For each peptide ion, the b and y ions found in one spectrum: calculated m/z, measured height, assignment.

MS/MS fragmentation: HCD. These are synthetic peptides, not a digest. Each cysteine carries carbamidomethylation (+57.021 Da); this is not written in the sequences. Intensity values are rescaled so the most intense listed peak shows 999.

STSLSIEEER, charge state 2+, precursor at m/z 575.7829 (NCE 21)
962.48;370 y8
875.45;150 y7
847.40;10 b8
762.36;999 y6
718.36;20 b7
675.33;270 y5
589.32;40 b6
562.25;280 y4
532.27;60 y9++
481.74;190 y8++
476.24;90 b5
438.23;20 y7++
433.20;70 y3
389.20;160 b4
304.16;40 y2
276.12;120 b3
189.09;220 b2
175.12;30 y1

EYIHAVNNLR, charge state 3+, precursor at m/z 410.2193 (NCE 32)
823.45;59 y7
713.36;12 b6
686.39;321 y6
615.36;178 y5
614.29;24 b5
543.26;36 b4
516.29;999 y4
468.77;36 y8++
412.23;333 y7++
402.25;511 y3
293.11;24 b2
288.20;416 y2
272.13;24 b4++
175.12;701 y1

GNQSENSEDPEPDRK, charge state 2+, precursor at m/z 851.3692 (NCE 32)
1402.61;140 y12
1315.58;80 y11
1186.53;150 y10
1072.49;110 y9
985.46;60 y8
961.35;60 b9
856.42;90 y7
822.86;20 y14++
765.84;50 y13++
741.39;999 y6
717.28;20 b7
701.81;40 y12++
644.34;20 y5
630.25;20 b6
593.77;10 y10++
516.20;20 b5
515.29;300 y4
418.24;10 y3
387.16;30 b4
303.21;140 y2
300.13;60 b3
172.07;70 b2
147.11;20 y1